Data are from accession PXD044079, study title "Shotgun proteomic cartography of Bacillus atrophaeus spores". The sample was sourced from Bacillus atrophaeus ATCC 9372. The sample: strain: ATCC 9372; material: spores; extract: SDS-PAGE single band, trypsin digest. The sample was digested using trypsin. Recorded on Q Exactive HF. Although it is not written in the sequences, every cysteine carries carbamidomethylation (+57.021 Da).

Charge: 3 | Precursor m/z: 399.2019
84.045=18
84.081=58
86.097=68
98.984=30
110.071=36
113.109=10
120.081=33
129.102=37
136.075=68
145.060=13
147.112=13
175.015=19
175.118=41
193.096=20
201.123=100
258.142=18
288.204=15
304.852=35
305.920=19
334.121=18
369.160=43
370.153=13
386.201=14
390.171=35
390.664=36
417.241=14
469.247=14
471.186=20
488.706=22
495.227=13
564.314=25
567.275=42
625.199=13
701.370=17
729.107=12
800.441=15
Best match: SGNHVHFEIR, high, 90%
PTMs: none; Theoretical neutral mass: 1194.5894 Da; Precursor error: -4.6 ppm; Share of listed intensity explained: 32%; Bond coverage: 8 of 9; From protein: Forespore protein required for alternative engulfment (BATR1942_16195, A0ABN3ZGV1); Organism: Bacillus atrophaeus; Neutral mass: 1194.584 Da; Residues the ladder does not order: S1-G2
Annotation:
imm(E-H2O) 84.05
imm(L/I) 86.10
imm(H) 110.07
imm(F) 120.08
b2 145.06
y1 175.12
y2 288.20
y3 417.24
y7(2+) 469.25
b5 495.23
y4 564.31
y5 701.37
y6 800.44